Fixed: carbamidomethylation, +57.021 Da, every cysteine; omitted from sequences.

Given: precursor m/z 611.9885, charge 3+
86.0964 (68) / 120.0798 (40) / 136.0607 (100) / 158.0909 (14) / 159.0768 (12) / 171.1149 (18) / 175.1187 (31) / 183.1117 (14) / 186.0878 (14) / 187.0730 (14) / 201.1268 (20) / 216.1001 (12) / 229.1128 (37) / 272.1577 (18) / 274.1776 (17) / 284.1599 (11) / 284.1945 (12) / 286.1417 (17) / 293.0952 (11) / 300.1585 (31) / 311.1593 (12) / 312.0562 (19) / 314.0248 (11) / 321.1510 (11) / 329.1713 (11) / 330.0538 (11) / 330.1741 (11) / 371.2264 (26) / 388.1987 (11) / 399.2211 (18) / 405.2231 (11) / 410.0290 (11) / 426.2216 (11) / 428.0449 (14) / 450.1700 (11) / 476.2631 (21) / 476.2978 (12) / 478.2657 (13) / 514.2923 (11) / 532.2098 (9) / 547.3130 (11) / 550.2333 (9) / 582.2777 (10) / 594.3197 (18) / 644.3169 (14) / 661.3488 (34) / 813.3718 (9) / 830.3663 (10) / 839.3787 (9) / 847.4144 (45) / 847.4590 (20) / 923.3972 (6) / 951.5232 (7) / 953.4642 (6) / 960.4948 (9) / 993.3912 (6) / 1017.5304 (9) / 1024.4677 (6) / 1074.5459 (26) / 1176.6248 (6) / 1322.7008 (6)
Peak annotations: 86.0964 is imm L/I; 120.0798 is imm F; 158.0909 is y1-NH3; 159.0768 is TG internal; 171.1149 is AV internal; 175.1187 is y1; 186.0878 is NA internal; 187.0730 is DA internal; 201.1268 is a2; 216.1001 is TGG internal; 272.1577 is a3; 286.1417 is DAV internal; 300.1585 is b3; 388.1987 is y3-NH3; 399.2211 is b4; 405.2231 is y3; 476.2631 is y4; 547.3130 is y5; 644.3169 is y6-NH3; 661.3488 is y6; 830.3663 is y8-NH3; 847.4144 is y8; 960.4948 is y9; 1017.5304 is y10; 1074.5459 is y11
Top hit: LDAVIFTGGIGENAAMVR (99%)
PTMs: none; Bond coverage: 11 of 17; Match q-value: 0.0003; Precursor neutral mass: 1832.944 Da; Residues the ladder does not order: L1-A3, I5-T7, G11-E12, M16-V17

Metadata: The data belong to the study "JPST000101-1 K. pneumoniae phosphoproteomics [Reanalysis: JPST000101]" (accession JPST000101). Organism of origin: Klebsiella pneumoniae. Recorded for this sample: extract: phosphopeptide enrichment. The protease here was trypsin. Source instrument: TripleTOF 5600.